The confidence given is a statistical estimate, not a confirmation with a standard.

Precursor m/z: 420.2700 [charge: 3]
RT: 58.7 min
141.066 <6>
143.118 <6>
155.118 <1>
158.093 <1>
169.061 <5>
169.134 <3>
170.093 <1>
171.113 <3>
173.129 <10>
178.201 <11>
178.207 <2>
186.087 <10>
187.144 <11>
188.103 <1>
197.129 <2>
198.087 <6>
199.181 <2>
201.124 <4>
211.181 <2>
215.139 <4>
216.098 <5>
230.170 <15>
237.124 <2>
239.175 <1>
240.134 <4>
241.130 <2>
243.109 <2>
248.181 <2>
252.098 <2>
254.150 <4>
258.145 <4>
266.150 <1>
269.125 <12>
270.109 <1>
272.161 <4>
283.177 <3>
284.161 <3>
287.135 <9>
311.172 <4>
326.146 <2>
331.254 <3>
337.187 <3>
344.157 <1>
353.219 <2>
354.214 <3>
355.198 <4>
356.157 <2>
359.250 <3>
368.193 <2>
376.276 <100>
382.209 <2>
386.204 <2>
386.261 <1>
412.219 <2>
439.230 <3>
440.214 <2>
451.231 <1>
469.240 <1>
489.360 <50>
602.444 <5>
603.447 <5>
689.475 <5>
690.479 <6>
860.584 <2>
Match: ANTIGISLIK[TMT6plex], probability 0.99
Formula: C54[13C]4H104N13[15N]O16; Theoretical neutral mass: 1257.7859 Da; Precursor mass error: +1.8 ppm; Bonds covered: 6 of 9; Source protein: Glycerol-3-phosphate dehydrogenase [NAD(+)], cytoplasmic (Gpd1, P13707); Protein positions: 111-120; Protein's organism: Mus musculus; Order not fixed by the main ion series: A1-N2, I4-I6
Peak assignments: 376.28 -> y1, 489.36 -> y2, 602.44 -> y3, 689.48 -> y4, 186.09 -> b2, 287.14 -> b3, 359.25 -> y1-NH3, 169.06 -> b2-NH3, 269.13 -> b3-H2O, 270.11 -> b3-NH3, 382.21 -> b4-H2O, 439.23 -> b5-H2O, 440.21 -> b5-NH3, 158.09 -> a2, 143.12 -> IG-CO internal, 171.11 -> IG internal, 173.13 -> IS-CO internal, 187.14 -> TI-CO internal, 188.10 -> NT-CO internal, 197.13 -> TI-H2O internal, 198.09 -> NT-H2O internal, 201.12 -> IS internal, 215.14 -> TI internal, 216.10 -> NT internal, 240.13 -> GIS-H2O internal, 254.15 -> TIG-H2O internal, 258.15 -> GIS internal, 272.16 -> TIG internal, 386.20 -> NTIG internal, 230.17 -> intact tag

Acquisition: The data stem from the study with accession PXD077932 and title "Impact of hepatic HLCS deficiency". Species of origin: Mus musculus. Sample details: run type: fraction series; material: liver; genotype: Hlcs floxed; time: 24 h fasted; tmt mix: eGFP-injected control and iCre-injected Hlcs liver knockout; fraction: 6. The peptides result from digestion with trypsin. For these measurements the instrument was Orbitrap Fusion Lumos and fragmentation was done by HCD.